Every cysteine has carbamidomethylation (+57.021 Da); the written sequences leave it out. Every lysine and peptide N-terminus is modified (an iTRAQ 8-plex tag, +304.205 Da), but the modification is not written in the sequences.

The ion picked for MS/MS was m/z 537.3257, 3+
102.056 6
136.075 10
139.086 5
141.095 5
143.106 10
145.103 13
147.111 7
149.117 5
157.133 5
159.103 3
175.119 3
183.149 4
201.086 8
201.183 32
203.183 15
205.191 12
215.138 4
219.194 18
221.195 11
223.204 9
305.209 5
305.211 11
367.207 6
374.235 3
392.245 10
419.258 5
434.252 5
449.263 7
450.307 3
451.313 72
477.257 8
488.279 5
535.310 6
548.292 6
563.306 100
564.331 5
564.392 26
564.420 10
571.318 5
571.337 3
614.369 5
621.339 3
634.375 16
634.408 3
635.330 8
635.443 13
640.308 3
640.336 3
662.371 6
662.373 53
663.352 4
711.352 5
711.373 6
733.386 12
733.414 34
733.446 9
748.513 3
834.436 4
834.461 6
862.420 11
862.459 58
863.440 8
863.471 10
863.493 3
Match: SGNVAELALK - 0.99
Mods: only the fixed ones; Chemical formula: C57[13C]14H124N18[15N]2O21; Precursor mass error: -6.7 ppm; Share of listed intensity explained: 55%; Taxon: Felis catus; Order not shown by the fragments: none
Matched peaks: int. AE = 201.086, whole tag = 305.211, b1+ = 392.245, b2+ = 449.263, y1+ = 451.313, a3+ = 535.310, b3+ = 563.306, y2+ = 564.392, a4+ = 634.375, y3+ = 635.443, b4+ = 662.373, b5+ = 733.414, y4+ = 748.513, a6+ = 834.461, b6+ = 862.459

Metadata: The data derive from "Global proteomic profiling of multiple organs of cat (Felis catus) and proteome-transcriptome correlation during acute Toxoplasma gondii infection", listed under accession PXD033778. Biological source: Felis catus. Sample conditions: time: 7 days post-infection. The protease used was trypsin. MS instrument: TripleTOF 5600.